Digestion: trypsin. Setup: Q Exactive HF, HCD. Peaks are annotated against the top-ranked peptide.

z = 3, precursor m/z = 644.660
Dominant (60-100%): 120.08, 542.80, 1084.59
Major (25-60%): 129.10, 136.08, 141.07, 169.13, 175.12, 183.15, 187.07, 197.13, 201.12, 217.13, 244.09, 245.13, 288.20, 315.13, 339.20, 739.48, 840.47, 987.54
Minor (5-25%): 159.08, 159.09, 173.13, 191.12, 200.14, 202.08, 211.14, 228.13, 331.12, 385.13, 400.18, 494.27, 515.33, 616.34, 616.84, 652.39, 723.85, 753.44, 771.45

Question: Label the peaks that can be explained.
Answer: 175.12 (y1 +R); 515.33 (y4 +QLV); 652.39 (y5 +H); 753.44 (y6 +T); 840.47 (y7 +S); 987.54 (y8 +F); 494.27 (y8^2); 1084.59 (y9 +P); 542.80 (y9^2); 616.34 (y10^2 +F); 187.07 (b2 +AD); 159.08 (a2); 173.13 (int LS-CO); 201.12 (int LS); 202.08 (int SN); 217.13 (int FP-CO); 244.09 (int NE); 245.13 (int FP); 315.13 (int NEA); 331.12 (int SNE); 120.08 (imm F); 616.84 (y10^2 iso1)

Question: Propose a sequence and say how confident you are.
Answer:
#1 ADLSNEAFPFSTHQLVR [99%]